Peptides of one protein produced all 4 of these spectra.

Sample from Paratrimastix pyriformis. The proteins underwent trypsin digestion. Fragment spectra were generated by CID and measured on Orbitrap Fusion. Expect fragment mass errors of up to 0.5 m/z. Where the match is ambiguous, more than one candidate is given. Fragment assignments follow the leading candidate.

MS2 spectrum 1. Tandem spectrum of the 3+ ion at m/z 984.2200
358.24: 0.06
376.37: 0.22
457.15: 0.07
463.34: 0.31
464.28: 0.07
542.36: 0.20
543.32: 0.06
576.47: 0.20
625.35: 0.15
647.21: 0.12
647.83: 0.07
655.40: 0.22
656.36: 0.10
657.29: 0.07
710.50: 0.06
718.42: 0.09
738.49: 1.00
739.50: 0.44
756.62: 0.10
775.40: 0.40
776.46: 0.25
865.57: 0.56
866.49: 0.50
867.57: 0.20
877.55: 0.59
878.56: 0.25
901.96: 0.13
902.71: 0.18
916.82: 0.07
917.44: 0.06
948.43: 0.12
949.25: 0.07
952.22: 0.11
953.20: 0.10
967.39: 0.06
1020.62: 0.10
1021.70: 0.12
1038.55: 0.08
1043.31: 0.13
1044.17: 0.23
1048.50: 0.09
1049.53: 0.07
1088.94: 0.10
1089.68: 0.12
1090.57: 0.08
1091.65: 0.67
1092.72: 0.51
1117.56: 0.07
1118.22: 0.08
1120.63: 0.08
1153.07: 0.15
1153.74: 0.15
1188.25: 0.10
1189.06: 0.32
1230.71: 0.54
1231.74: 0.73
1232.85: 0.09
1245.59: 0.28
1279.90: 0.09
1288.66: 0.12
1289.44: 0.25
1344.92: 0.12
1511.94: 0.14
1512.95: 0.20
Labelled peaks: 376.37 -> y1+ +K[+229.1629]; 463.34 -> y2+ +S; 576.47 -> y3+ +L; 718.42 -> y5+ +AA; 775.40 -> y6+ +G; 1048.50 -> y8+ +C[+57.0215]I; 902.71 -> y16++; 542.36 -> b3+ +[+229.1629]-QIA; 655.40 -> b4+ +L; 865.57 -> b6+ +PI; 738.49 -> b14++; 916.82 -> b17++ +QDL; 952.22 -> b18++ +A; 1088.94 -> b20++ +C[+57.0215]I; 1117.56 -> b21++ +G; 1153.07 -> b22++ +A; 1188.25 -> b23++ +A; 1231.74 -> y24-H2O++; 464.28 -> y2+ isotope; 543.32 -> b3+ isotope; 656.36 -> b4+ isotope; 776.46 -> y6+ isotope; 1049.53 -> y8+ isotope
Call: [+229.1629]-QIALPIPGAGEGAAQDLAC[+57.0215]IGAALSK[+229.1629] - 0.99

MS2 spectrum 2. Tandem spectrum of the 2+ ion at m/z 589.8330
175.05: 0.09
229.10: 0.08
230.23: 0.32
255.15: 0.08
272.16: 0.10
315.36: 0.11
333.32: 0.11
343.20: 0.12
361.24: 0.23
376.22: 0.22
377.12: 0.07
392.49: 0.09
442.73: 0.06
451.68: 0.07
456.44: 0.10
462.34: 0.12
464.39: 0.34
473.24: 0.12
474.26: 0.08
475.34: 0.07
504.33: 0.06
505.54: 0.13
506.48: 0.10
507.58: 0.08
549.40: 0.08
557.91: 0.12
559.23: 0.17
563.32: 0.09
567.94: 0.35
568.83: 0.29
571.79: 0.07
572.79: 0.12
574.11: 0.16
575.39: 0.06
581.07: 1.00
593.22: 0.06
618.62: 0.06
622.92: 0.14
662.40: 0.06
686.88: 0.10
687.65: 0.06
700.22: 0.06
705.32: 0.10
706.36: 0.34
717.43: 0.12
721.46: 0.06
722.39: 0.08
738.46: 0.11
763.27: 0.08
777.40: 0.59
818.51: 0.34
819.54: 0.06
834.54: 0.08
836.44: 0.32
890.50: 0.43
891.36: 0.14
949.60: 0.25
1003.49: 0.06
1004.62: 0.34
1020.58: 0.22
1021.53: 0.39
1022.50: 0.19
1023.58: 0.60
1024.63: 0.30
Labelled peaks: 175.05 -> y1+ +R; 473.24 -> y4+ +AIN; 717.43 -> y6+ +ML; 818.51 -> y7+ +T; 361.24 -> b1+ +[+229.1629]-M; 462.34 -> b2+ +T; 593.22 -> b3+ +M; 706.36 -> b4+ +L; 777.40 -> b5+ +A; 890.50 -> b6+ +I; 1004.62 -> b7+ +N; 272.16 -> y2-NH3+; 575.39 -> b3-H2O+; 333.32 -> a1+; 581.07 -> parent-H2O++; 819.54 -> y7+ isotope; 891.36 -> b6+ isotope
Call: [+229.1629]-MTMLAINR - 0.99

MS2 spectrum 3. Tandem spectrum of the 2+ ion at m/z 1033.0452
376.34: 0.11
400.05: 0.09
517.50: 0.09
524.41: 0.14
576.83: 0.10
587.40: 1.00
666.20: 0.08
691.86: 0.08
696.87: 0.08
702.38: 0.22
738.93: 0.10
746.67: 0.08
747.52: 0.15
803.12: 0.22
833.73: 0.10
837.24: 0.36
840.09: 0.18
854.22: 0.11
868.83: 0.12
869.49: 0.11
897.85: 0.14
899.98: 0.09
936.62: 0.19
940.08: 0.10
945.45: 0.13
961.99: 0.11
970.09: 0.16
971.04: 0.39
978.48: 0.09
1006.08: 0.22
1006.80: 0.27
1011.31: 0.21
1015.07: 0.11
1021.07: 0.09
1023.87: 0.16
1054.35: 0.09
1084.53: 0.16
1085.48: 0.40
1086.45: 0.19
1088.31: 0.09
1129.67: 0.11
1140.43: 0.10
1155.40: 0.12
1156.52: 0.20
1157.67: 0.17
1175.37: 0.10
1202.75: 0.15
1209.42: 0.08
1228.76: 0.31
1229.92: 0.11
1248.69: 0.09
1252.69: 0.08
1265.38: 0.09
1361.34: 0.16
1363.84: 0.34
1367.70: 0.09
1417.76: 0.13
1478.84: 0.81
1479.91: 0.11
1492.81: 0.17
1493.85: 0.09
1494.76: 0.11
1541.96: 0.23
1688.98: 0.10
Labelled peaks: 587.40 -> y5+; 702.38 -> y6+ +D; 945.45 -> y8+ +QD; 1129.67 -> y10+ +LA; 1228.76 -> y11+ +V; 1541.96 -> y14+ +PTD; 1688.98 -> y15+ +F; 524.41 -> b2+ +[+229.1629]-FF; 936.62 -> b6+; 1248.69 -> b9+ +LAQ; 1363.84 -> b10+ +D; 1478.84 -> b11+ +D; 1229.92 -> y11+ isotope; 1479.91 -> b11+ isotope
Call: [+229.1629]-FFPTDVLAQDDPTTLR - 0.99

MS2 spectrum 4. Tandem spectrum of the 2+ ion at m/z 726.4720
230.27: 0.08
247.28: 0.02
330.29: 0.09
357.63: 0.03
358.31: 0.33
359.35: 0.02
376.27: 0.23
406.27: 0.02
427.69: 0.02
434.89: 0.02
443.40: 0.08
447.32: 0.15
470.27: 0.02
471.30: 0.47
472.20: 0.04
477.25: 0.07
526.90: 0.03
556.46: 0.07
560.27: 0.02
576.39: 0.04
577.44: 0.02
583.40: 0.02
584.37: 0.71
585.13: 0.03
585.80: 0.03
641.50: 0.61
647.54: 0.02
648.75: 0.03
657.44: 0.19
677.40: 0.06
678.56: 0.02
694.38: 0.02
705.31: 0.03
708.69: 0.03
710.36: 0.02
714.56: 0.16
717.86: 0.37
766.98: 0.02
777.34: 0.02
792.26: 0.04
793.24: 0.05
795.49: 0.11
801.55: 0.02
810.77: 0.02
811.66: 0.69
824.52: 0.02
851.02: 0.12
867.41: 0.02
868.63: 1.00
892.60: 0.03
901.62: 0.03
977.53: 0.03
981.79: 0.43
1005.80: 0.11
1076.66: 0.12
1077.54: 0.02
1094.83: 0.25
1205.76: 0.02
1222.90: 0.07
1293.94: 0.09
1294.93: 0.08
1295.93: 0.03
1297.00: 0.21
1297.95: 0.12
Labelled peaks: 376.27 -> y1+ +K[+229.1629]; 447.32 -> y2+ +A; 657.44 -> y4+ +PL; 714.56 -> y5+ +G; 811.66 -> y6+ +P; 406.27 -> y6++; 868.63 -> y7+ +G; 434.89 -> y7++; 981.79 -> y8+ +L; 1094.83 -> y9+ +L; 358.31 -> b1+ +[+229.1629]-Q; 471.30 -> b2+ +L; 584.37 -> b3+ +L; 641.50 -> b4+ +G; 795.49 -> b6+ +PG; 892.60 -> b7+ +P; 1005.80 -> b8+ +L; 1076.66 -> b9+ +A; 330.29 -> a1+; 443.40 -> a2+; 556.46 -> a3+; 717.86 -> parent-H2O++; 472.20 -> b2+ isotope; 1077.54 -> b9+ isotope
Call: [+229.1629]-QLLGPGPLAK[+229.1629] - 0.99

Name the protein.
E3 ubiquitin-protein ligase (PAPYR_3188, A0ABQ8UN07).